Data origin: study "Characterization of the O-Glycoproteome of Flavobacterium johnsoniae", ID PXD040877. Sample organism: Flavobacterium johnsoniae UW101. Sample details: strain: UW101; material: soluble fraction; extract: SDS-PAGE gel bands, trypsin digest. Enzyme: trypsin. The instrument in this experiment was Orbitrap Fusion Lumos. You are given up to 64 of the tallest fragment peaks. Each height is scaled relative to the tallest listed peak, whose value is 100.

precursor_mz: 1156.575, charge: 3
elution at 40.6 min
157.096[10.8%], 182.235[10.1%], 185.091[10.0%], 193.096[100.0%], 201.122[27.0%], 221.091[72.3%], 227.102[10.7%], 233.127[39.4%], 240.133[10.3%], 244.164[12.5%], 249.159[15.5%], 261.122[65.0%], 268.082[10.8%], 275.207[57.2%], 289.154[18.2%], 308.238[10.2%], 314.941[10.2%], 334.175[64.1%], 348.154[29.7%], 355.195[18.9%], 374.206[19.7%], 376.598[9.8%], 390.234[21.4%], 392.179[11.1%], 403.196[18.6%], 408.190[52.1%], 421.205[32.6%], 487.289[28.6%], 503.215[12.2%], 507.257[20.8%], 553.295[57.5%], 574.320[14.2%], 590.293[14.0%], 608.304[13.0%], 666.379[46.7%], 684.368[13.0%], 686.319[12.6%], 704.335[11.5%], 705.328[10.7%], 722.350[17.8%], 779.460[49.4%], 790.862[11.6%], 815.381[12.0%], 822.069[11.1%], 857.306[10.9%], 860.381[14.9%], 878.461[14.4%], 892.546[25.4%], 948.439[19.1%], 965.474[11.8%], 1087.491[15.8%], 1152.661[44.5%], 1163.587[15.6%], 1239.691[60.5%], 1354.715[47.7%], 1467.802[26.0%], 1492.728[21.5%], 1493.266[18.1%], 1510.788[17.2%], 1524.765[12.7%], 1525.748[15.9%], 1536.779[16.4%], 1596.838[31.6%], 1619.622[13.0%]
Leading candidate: GYLSPYFVTNPEKM[Oxidation]EVELDSPYILLYDKK (confidence 0.99)
Elemental formula: C162H243N33O49S | Calculated mass: 3466.7258 Da | Explained intensity: 73% | Backbone bonds with an ion: 15 of 28 | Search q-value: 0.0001 | Species: Flavobacterium johnsoniae | Observed mass: 3466.703 Da | Residues whose order the peaks leave open: G1-Y2, P5-N10, P11-V16, P21-Y22
Assigned peaks: 275.207 is y2, 390.234 is y3, 553.295 is y4, 666.379 is y5, 779.460 is y6, 892.546 is y7, 1152.661 is y9, 1239.691 is y10, 1354.715 is y11, 1467.802 is y12, 1596.838 is y13, 1163.587 is y19²⁺, 221.091 is b2, 334.175 is b3, 421.205 is b4, 403.196 is b4-H2O, 193.096 is a2, 157.096 is int SP-CO, 185.091 is int SP, 201.122 is int LS, 227.102 is int PE, 233.127 is int PY-CO, 261.122 is int PY, 348.154 is int SPY, 355.195 is int PEK, 374.206 is int PYI, 392.179 is int LYD, 408.190 is int PYF, 487.289 is int PYIL, 507.257 is int PYFV, 608.304 is int PYFVT, 722.350 is int PYFVTN